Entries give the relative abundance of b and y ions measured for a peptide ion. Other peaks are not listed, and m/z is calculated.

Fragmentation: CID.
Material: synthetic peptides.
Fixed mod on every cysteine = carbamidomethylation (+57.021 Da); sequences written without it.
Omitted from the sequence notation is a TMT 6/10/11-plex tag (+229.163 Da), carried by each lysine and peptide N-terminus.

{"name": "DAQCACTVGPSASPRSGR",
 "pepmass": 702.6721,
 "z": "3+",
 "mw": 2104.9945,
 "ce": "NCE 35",
 "mzs": [232.1404, 286.6668, 319.1725, 330.1828, 345.1971, 365.7014, 409.2174, 416.2343, 457.7438, 475.2736, 486.2545, 535.7887, 544.2928, 572.3263, 586.3126, 659.3583, 666.3279, 704.3235, 730.3954, 775.3606, 781.8618, 817.4275, 845.8911, 881.4096, 894.4219, 914.4802, 935.3912, 937.9380, 966.4487, 971.5017, 1036.4390, 1070.5702, 1135.5073, 1171.6178, 1192.5288, 1331.6484, 1376.6136, 1447.6508, 1534.6827],
 "intensities": [300, 600, 900, 300, 2199, 500, 200, 1300, 2800, 100, 5297, 1800, 3200, 800, 1800, 1100, 4199, 500, 400, 4299, 1600, 200, 1100, 9999, 1800, 2500, 1899, 500, 3401, 3200, 2500, 700, 2600, 200, 1999, 100, 100, 200, 300],
 "label": ["y2", "y5(2+)", "y3", "y6(2+)", "b1", "y7(2+)", "y8(2+)", "b2", "y9(2+)", "y4", "y10(2+)", "y11(2+)", "b3", "y5", "y12(2+)", "y6", "y13(2+)", "b4", "y7", "b5", "y15(2+)", "y8", "y16(2+)", "y17(2+)", "b15(2+)", "y9", "b6", "b16(2+)", "b17(2+)", "y10", "b7", "y11", "b8", "y12", "b9", "y13", "b11", "b12", "b13"]}

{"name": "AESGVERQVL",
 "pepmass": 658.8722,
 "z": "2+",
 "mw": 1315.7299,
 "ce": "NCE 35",
 "mzs": [231.1703, 301.2073, 430.2499, 479.7614, 515.3300, 517.2819, 543.7907, 574.3034, 593.3249, 644.3726, 673.3718, 743.4410, 800.4625, 802.4144, 887.4945, 958.5155, 1016.5371],
 "intensities": [196, 1765, 4314, 9999, 4902, 1372, 8036, 2744, 5488, 784, 6860, 392, 1568, 8036, 5883, 784, 2353],
 "label": ["y2", "b1", "b2", "b7(2+)", "y4", "b3", "b8(2+)", "b4", "b9(2+)", "y5", "b5", "y6", "y7", "b6", "y8", "b7", "y9"]}

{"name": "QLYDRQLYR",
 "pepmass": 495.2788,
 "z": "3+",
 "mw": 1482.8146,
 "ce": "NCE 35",
 "mzs": [175.1190, 338.1823, 358.2288, 368.2166, 425.7301, 451.2664, 453.2558, 471.3128, 507.2618, 517.2850, 563.8038, 573.8271, 579.3250, 634.3762, 655.3588, 735.4260, 749.4031],
 "intensities": [2199, 800, 1000, 9999, 300, 1200, 1899, 2700, 200, 1300, 600, 3401, 1800, 1100, 5000, 200, 4299],
 "label": ["y1", "y2", "b1", "y5(2+)", "y6(2+)", "y3", "b5(2+)", "b2", "y7(2+)", "b6(2+)", "y8(2+)", "b7(2+)", "y4", "b3", "b8(2+)", "y5", "b4"]}

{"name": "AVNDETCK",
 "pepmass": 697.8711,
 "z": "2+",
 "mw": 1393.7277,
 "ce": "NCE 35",
 "mzs": [301.2073, 376.2757, 400.2757, 441.2154, 514.3187, 536.3064, 547.7711, 629.3456, 637.3541, 758.3882, 766.3967, 859.4359, 881.4236, 995.4666, 1019.4666, 1094.5349],
 "intensities": [2900, 1800, 2500, 400, 1600, 2099, 100, 9999, 3701, 3000, 8500, 600, 700, 2800, 900, 3501],
 "label": ["b1", "y1", "b2", "y5(2+)", "b3", "y2", "y7(2+)", "b4", "y3", "b5", "y4", "b6", "y5", "y6", "b7", "y7"]}

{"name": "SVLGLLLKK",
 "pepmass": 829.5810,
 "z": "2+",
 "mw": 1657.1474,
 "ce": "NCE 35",
 "mzs": [317.2022, 376.2757, 416.2707, 480.3545, 529.3547, 536.8965, 565.4073, 586.3762, 621.9493, 641.9468, 671.4835, 699.4603, 733.5336, 812.5443, 846.6177, 925.6284, 959.7018, 1072.7858, 1129.8073, 1242.8914, 1282.8862, 1341.9597],
 "intensities": [2600, 5497, 4599, 600, 4499, 300, 1999, 5097, 2199, 3300, 4099, 8197, 8100, 9398, 7001, 3601, 7499, 2199, 9999, 5097, 4599, 1600],
 "label": ["b1", "y1", "b2", "y4(2+)", "b3", "y5(2+)", "y6(2+)", "b4", "y7(2+)", "b8(2+)", "y8(2+)", "b5", "y2", "b6", "y3", "b7", "y4", "y5", "y6", "y7", "b8", "y8"]}

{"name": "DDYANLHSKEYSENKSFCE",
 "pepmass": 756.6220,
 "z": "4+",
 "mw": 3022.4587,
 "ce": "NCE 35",
 "mzs": [308.0911, 345.1971, 455.1595, 460.2241, 501.6050, 507.2498, 529.7589, 542.1915, 544.6191, 573.2749, 598.9736, 615.2871, 623.2874, 626.9818, 627.9843, 655.9924, 670.9985, 694.3245, 696.8188, 701.6788, 709.0128, 739.3735, 777.3878, 801.0668, 808.3675, 816.4251, 828.0988, 855.4213, 857.1094, 893.7635, 897.9568, 899.4494, 906.1323, 921.4515, 939.9691, 941.4728, 959.4758, 983.4850, 1005.9941, 1013.4924, 1052.0145, 1058.5105, 1063.0155, 1108.5565, 1142.5349, 1165.5780, 1229.5670, 1392.6302, 1521.6729],
 "intensities": [1300, 500, 200, 1800, 1300, 300, 900, 300, 4199, 1300, 4099, 100, 1200, 400, 1300, 100, 1400, 1300, 1200, 3300, 2099, 400, 500, 200, 4199, 900, 8398, 3000, 5097, 800, 1200, 1100, 9999, 3999, 2500, 1000, 1300, 8700, 600, 1300, 3899, 200, 200, 400, 600, 200, 1200, 500, 200],
 "label": ["y2", "b1", "y3", "b2", "b9(3+)", "y6(2+)", "b7(2+)", "y4", "b10(3+)", "b8(2+)", "b11(3+)", "y8(2+)", "b3", "y11(3+)", "b12(3+)", "y12(3+)", "b13(3+)", "b4", "y9(2+)", "y13(3+)", "b14(3+)", "y14(3+)", "y15(3+)", "y16(3+)", "b5", "b10(2+)", "b15(3+)", "y17(3+)", "b16(3+)", "y18(3+)", "b11(2+)", "y5", "b17(3+)", "b6", "y11(2+)", "b12(2+)", "b18(3+)", "y12(2+)", "b13(2+)", "y6", "y13(2+)", "b7", "b14(2+)", "y14(2+)", "y7", "y15(2+)", "y8", "y9", "y10"]}